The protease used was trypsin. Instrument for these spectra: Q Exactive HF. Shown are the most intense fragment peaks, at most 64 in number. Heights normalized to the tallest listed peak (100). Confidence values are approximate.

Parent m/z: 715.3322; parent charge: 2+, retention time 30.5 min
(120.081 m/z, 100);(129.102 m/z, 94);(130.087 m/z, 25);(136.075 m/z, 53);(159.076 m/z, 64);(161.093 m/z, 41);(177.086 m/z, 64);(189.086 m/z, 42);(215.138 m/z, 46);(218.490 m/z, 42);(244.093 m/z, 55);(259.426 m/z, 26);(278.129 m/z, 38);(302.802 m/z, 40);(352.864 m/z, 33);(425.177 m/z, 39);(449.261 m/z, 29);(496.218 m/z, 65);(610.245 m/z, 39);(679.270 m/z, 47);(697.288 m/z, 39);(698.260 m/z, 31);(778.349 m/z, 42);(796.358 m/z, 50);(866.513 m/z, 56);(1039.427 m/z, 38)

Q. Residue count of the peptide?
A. Its length is 14 residues.

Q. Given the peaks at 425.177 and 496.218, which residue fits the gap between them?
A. Observed 71.041, residue mass 71.037, matched to alanine (A).

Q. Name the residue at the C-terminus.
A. Alanine [A].

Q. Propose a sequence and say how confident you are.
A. ASHEANSVNEITSA (prob. 99%)

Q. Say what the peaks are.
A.
159.076 b2
177.086 y2
425.177 b4
496.218 b5
697.288 b7
778.349 b8-H2O
796.358 b8